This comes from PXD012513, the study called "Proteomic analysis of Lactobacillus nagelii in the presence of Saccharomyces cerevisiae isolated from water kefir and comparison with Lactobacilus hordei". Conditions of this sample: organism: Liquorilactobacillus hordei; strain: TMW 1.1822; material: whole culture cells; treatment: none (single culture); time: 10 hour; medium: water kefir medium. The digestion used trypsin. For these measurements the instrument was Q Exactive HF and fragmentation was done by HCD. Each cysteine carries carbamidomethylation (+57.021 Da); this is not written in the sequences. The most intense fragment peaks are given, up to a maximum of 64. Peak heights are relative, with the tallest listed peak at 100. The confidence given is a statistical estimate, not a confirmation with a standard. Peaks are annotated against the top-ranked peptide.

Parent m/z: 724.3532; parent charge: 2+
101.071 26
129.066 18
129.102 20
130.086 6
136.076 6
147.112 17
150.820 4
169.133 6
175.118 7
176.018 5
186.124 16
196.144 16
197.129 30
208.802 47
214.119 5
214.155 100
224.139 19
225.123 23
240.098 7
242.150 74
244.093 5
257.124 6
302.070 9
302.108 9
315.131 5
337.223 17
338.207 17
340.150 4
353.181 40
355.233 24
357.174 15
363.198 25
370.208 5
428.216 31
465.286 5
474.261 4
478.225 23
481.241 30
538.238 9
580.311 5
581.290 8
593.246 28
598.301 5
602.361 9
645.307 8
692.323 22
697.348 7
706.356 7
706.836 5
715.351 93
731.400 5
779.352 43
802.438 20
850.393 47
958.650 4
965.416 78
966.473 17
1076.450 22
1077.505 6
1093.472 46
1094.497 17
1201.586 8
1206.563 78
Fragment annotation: [(175.118, "y1"), (363.198, "y3"), (478.225, "y4"), (593.246, "y5"), (692.323, "y6"), (779.352, "y7"), (850.393, "y8"), (965.416, "y9"), (1093.472, "y10"), (1206.563, "y11"), (242.150, "b2"), (355.233, "b3"), (1076.450, "y10-NH3"), (538.238, "y10-H2O^2+"), (224.139, "b2-H2O"), (225.123, "b2-NH3"), (337.223, "b3-H2O"), (338.207, "b3-NH3"), (465.286, "b4-H2O"), (580.311, "b5-H2O"), (581.290, "b5-NH3"), (101.071, "a1"), (214.155, "a2"), (715.351, "parent-H2O^2+"), (244.093, "int. QD"), (315.131, "int. QDA"), (357.174, "int. LQD"), (428.216, "int. LQDA")]
ID: QILQDASVDDSTR
Reliability: 99%
Runners-up: none close
Formula: C58H98N18O25
Calculated mass: 1446.6951 Da
Explained intensity: 68%
From protein: Hydroxymethylglutaryl-CoA synthase (BSQ49_04555, A0A3Q8CLQ2)
Species: Liquorilactobacillus hordei
Stretches of unproven order: Q1-I2, S11-T12